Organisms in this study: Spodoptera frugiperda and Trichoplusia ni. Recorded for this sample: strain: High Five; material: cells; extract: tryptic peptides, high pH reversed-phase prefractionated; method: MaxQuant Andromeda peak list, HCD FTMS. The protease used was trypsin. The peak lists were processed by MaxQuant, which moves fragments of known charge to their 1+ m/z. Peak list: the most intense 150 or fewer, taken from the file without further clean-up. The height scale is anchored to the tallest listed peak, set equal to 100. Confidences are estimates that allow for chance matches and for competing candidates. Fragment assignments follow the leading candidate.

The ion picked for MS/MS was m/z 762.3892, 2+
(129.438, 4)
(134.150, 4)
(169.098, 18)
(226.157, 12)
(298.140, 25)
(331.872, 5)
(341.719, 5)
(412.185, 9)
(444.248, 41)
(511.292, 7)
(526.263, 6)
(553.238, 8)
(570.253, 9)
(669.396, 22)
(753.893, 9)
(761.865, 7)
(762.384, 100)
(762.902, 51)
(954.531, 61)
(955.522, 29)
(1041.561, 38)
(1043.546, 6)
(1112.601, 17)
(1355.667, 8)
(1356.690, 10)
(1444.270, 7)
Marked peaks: 444.248 y4+ | 669.396 y6+ | 954.531 y9+ | 1041.561 y10+ | 1112.601 y11+ | 169.098 b2+ | 298.140 b3+ | 412.185 b4+ | 570.253 b6+ | 226.157 PK internal | 511.292 PSTPK internal
Peptide candidates: {"PAENASPSTPKPAEK": "almost certain"}
Precursor mass error: +0.7 ppm
Cleavages seen: 7 of 14
Source protein: Proline-, glutamic acid- and leucine-rich protein 1-like isoform X1 (LOC113497688, A0A7E5VXV9)
Position in protein: 655-669
Measured neutral mass: 1522.764 Da
Stretches of unproven order: P1-A2, P7-T9, P10-K11, P12-K15